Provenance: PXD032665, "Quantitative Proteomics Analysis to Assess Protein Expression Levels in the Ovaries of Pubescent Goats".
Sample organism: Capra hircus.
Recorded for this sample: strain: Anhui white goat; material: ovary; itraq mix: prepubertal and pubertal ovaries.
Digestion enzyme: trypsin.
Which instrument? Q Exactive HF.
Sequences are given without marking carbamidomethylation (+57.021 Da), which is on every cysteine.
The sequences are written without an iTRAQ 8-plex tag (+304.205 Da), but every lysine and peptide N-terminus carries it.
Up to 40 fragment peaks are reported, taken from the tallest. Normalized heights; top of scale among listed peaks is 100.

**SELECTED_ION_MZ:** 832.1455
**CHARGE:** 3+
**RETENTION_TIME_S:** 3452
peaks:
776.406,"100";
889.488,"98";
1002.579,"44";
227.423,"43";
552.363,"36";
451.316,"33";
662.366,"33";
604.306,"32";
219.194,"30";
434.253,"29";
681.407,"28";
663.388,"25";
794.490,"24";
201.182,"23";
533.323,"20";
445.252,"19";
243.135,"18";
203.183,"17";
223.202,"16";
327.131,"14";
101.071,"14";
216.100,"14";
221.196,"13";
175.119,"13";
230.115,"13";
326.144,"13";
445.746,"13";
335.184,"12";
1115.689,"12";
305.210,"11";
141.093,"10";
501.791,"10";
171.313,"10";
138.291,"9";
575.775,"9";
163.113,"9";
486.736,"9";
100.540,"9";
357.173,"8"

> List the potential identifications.
EVENLILENTQLLETK
Estimated confidence: very strong, 99%

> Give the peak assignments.
* 101.071 = imm(Q)
* 230.115 = int TQ
* 243.135 = int LE
* 305.210 = cleaved tag
* 357.173 = int ENL
* 434.253 = b1
* 451.316 = y1
* 533.323 = b2
* 552.363 = y2
* 662.366 = b3
* 681.407 = y3
* 776.406 = b4
* 794.490 = y4
* 889.488 = b5
* 1002.579 = b6

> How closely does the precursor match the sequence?
The calculated value is m/z 832.1457, and the resulting error is -0.2 ppm.

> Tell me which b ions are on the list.
b1, b2, b3, b4, b5 and b6.

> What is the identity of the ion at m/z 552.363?
m/z 552.363 is y2: the last 2 residues (TK), charge 1+.